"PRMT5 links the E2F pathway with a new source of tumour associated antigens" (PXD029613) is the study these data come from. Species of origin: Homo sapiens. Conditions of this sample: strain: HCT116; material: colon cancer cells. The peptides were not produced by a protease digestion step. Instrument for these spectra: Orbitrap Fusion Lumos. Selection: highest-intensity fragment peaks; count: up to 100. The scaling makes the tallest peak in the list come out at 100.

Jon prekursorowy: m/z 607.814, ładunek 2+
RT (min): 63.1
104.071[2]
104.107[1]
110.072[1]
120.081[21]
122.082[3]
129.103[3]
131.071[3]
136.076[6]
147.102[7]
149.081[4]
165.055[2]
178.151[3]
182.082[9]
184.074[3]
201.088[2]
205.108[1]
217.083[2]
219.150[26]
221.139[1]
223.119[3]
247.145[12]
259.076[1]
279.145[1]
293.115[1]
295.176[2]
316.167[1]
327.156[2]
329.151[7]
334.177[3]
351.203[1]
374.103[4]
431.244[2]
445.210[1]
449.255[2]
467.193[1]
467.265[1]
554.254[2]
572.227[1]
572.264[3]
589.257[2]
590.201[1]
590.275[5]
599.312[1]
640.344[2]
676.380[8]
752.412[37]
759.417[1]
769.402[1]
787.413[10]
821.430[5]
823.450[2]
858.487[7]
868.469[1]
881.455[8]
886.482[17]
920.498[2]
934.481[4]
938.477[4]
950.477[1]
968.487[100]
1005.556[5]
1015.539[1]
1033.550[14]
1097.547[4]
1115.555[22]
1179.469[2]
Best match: VFSEPRAVFY
Confidence in the match: 99%
PTMs: none; Molecular formula: C59H83N13O15; Matched intensity: 76%; Bonds covered: 7 of 9; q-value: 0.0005; From protein: Serine/threonine-protein kinase N2 (PKN2, Q16513); Observed mass: 1213.613 Da
Fragment assignments: 182.082 (y1+), 329.151 (y2+), 752.412 (y6+), 881.455 (y7+), 968.487 (y8+), 1115.555 (y9+), 247.145 (b2+), 334.177 (b3+), 787.413 (b7+), 886.482 (b8+), 1033.550 (b9+), 950.477 (y8-H2O+), 1097.547 (y9-H2O+), 316.167 (b3-H2O+), 445.210 (b4-H2O+), 769.402 (b7-H2O+), 868.469 (b8-H2O+), 1015.539 (b9-H2O+), 219.150 (a2+), 759.417 (a7+), 858.487 (a8+), 1005.556 (a9+), 217.083 (SE internal), 120.081 (immonium F), 136.076 (immonium Y)